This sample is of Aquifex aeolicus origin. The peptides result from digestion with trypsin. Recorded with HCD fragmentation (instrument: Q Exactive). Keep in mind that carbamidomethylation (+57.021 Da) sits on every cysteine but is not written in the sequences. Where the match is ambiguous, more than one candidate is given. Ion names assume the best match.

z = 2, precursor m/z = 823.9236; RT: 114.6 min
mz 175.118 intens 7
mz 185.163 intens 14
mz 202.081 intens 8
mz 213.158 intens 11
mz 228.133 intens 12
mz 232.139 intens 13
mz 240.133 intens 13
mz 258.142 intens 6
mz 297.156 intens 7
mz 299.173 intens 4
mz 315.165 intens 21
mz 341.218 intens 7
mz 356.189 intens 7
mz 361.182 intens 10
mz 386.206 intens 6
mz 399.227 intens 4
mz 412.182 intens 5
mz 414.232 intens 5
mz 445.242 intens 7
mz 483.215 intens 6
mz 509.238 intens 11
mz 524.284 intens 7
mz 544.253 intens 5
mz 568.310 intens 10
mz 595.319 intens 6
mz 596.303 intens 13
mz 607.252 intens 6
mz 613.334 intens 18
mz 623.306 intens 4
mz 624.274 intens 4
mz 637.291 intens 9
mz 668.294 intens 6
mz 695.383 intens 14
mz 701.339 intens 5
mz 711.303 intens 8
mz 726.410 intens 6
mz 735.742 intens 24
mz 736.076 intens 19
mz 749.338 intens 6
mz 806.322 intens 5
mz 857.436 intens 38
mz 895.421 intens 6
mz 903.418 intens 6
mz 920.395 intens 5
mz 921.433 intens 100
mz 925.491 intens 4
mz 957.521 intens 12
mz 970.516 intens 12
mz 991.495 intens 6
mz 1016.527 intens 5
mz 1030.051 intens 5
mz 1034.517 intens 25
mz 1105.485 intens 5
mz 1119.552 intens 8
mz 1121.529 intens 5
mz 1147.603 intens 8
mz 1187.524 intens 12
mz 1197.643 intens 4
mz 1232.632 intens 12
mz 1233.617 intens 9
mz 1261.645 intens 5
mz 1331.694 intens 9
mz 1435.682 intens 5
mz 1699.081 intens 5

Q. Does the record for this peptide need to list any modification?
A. Affirmative: oxidation on M15.

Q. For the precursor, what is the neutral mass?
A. M = (m/z − 1.00728) × 2 = 1645.833 Da.

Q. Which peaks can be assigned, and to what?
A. 240.133: b(3)-H2O+, 258.142: b(3)+, 297.156: SVQ-H2O internal, 315.165: SVQ internal, 341.218: NLI internal, 386.206: b(4)+, 445.242: y(5)-CH4SO+, 483.215: b(5)-NH3+, 509.238: y(5)+, 595.319: b(6)-H2O+, 596.303: b(6)-NH3+, 613.334: b(6)+, 624.274: y(6)+, 711.303: y(7)+, 726.410: b(7)+, 857.436: y(9)-CH4SO+, 903.418: y(9)-H2O+, 921.433: y(9)+, 970.516: y(10)-CH4SO+, 1016.527: y(10)-H2O+, 1034.517: y(10)+, 1147.603: y(11)+, 1197.643: y(12)-CH4SO+, 1261.645: y(12)+

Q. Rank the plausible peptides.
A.
  ASVQNLIPLSDGSAM[+15.9949]K | very strong